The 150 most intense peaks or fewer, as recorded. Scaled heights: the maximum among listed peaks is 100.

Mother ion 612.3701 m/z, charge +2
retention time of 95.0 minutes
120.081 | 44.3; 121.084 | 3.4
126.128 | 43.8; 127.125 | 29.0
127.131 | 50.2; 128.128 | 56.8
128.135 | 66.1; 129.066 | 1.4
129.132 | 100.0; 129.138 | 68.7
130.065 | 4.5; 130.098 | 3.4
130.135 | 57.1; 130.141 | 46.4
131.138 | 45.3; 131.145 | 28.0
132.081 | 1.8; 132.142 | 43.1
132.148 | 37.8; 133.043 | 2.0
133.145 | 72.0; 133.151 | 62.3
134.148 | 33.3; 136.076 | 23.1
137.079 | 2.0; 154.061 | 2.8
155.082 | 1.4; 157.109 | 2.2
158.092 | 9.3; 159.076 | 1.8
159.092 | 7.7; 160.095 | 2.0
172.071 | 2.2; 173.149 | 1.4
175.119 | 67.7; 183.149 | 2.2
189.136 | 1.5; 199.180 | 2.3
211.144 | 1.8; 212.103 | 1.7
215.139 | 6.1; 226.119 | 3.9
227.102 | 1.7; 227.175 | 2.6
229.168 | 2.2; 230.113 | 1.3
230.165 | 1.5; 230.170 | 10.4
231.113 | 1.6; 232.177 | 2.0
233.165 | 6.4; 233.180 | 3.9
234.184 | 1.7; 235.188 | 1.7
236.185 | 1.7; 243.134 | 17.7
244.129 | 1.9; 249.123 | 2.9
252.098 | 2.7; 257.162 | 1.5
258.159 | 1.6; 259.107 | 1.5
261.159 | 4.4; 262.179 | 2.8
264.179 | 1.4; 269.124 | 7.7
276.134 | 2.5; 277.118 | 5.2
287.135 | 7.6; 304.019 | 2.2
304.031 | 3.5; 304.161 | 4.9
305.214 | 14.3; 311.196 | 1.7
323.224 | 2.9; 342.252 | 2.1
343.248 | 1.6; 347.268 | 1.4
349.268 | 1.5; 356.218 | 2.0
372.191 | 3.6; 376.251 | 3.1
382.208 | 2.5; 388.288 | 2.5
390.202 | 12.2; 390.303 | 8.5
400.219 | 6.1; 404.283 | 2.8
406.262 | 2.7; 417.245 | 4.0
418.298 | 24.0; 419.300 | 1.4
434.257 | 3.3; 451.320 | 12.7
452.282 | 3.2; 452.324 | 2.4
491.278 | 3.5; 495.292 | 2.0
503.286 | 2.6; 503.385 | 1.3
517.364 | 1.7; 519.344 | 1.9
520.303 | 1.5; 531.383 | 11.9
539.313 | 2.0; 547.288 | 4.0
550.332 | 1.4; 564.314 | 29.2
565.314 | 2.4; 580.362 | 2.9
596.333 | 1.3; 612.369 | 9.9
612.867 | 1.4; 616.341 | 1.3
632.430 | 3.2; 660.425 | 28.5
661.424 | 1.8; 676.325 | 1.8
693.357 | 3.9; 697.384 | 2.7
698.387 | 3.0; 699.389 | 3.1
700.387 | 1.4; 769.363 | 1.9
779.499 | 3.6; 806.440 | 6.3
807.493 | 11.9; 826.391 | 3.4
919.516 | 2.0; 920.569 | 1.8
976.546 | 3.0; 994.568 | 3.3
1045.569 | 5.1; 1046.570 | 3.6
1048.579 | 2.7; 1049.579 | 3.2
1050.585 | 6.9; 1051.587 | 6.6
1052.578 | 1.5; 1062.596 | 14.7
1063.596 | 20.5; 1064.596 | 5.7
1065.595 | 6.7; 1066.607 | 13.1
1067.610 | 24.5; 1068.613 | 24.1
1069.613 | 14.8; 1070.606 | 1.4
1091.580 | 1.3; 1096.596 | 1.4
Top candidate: (tmtpro)-LIEFLER
How sure: confident
Alternative assignments: none
Chemical formula: C51[13C]7H95N11[15N]2O15
Theoretical neutral mass: 1222.7246 Da
Backbone bonds with an ion: 6 of 6
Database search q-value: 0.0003
Neutral mass: 1222.726 Da
Residues whose order the peaks leave open: none
Annotated peaks: 175.119 = y1, 304.161 = y2, 417.245 = y3, 564.314 = y4, 693.357 = y5, 806.440 = y6, 418.298 = b1, 531.383 = b2, 660.425 = b3, 807.493 = b4, 920.569 = b5, 157.109 = y1-H2O, 158.092 = y1-NH3, 287.135 = y2-NH3, 400.219 = y3-NH3, 547.288 = y4-NH3, 676.325 = y5-NH3, 390.303 = a1, 503.385 = a2, 632.430 = a3, 779.499 = a4, 612.369 = p²⁺, 215.139 = int. IE-CO, 233.165 = int. FL-CO, 243.134 = int. IE, 249.123 = int. EF-CO, 259.107 = int. EF-H2O, 261.159 = int. FL, 277.118 = int. EF, 372.191 = int. IEF-H2O, 390.202 = int. IEF, 503.286 = int. IEFL, 120.081 = Imm-F, 305.214 = whole tag, 126.128 = tag reporter, 127.125 = tag reporter, 127.131 = tag reporter, 128.128 = tag reporter, 128.135 = tag reporter, 129.132 = tag reporter, 129.138 = tag reporter, 130.135 = tag reporter, 130.141 = tag reporter, 131.138 = tag reporter, 131.145 = tag reporter, 132.142 = tag reporter, 132.148 = tag reporter, 133.145 = tag reporter, 133.151 = tag reporter, 134.148 = tag reporter, 121.084 = Imm-F+i, 419.300 = b1+i, 565.314 = y4+i, 612.867 = p²⁺+i, 661.424 = b3+i

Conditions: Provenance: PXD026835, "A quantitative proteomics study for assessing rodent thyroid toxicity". Organism(s): Rattus norvegicus. The sample was digested using trypsin. Instrument = Q Exactive HF; fragmentation = HCD.